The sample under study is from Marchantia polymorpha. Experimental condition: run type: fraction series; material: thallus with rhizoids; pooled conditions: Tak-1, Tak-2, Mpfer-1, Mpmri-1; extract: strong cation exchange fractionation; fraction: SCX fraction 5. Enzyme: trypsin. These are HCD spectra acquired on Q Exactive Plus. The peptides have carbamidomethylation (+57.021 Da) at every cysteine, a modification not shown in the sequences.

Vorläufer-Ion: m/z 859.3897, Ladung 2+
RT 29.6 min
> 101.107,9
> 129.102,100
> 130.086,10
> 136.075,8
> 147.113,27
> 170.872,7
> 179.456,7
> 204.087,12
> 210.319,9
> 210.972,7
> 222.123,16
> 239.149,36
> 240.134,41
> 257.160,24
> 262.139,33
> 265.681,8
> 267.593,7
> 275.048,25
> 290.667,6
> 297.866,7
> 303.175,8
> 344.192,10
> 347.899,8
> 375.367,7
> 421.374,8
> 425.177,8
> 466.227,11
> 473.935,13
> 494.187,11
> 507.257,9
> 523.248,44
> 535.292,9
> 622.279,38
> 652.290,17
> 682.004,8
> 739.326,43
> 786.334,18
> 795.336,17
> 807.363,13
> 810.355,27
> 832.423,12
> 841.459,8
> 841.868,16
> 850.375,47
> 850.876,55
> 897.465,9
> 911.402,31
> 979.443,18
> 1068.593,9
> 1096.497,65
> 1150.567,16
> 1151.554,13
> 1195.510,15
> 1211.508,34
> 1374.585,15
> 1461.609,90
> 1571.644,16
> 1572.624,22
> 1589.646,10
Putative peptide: KQSYDGQTASEGGFDK
Confidence: near certain, 99%
Mods: none; Theoretical neutral mass: 1716.7591 Da; Precursor error: +3.3 ppm; Matched intensity: 79%; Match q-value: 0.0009; Measured neutral mass: 1716.765 Da
Matched peaks: 129.102 is y1-H2O; 1461.609 is y14; 1096.497 is y11; 850.876 is parent-NH3²⁺; 850.375 is parent-H2O²⁺; 523.248 is y5; 739.326 is y7; 240.134 is b2-NH3; 622.279 is b5; 239.149 is b2-H2O; 1211.508 is y12; 262.139 is y2; 911.402 is y9; 810.355 is y8; 147.113 is y1; 257.160 is b2; 1572.624 is y15-NH3; 786.334 is b15²⁺; 979.443 is b9; 795.336 is y15²⁺; 652.290 is y6; 1571.644 is b15; 1374.585 is y13; 1195.510 is b11; 807.363 is b7; 466.227 is y4; 494.187 is internal QSYD; 344.192 is b3; 1589.646 is y15; 130.086 is y1-NH3; 507.257 is b4; 101.107 is a1; 136.075 is imm. Y